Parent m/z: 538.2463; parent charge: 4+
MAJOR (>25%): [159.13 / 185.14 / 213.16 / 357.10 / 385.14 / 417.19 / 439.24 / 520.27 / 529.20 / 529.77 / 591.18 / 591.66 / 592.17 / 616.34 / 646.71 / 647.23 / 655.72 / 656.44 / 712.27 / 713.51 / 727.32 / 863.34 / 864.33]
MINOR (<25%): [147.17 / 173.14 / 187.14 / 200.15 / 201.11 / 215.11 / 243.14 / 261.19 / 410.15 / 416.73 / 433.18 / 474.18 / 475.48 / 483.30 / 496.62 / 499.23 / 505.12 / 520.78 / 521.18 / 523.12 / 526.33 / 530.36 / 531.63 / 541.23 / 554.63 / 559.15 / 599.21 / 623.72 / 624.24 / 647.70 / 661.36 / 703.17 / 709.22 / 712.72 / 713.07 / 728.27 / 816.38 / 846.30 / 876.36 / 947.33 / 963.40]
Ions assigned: 147.17 = y1, 876.36 = y6, 947.33 = y7, 591.66 = y9++, 655.72 = y10++, 712.27 = y11++, 475.48 = y11+++, 357.10 = b3, 541.23 = b5, 727.32 = b6, 709.22 = b6-H2O, 159.13 = immonium W, 728.27 = b6 isotope
Sequence: QEVPSWLESM(ox)AYEHHYK (almost certain)
PTMs: oxidation on M10 | Formula: C97H136N24O30S | Monoisotopic mass: 2148.9575 Da | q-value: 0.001 | Neutral mass: 2148.956 Da | Order not fixed by the main ion series: Q1-V3, P4-S5, S9-M10, Y12-Y16

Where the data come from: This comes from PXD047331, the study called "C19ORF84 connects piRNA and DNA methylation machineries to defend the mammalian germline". Sample source (organism): Mus musculus. The enzyme used for digestion was trypsin. For these measurements the instrument was Orbitrap Fusion Lumos and fragmentation was done by HCD. Fragment masses are of low resolution, good to about 0.5 m/z.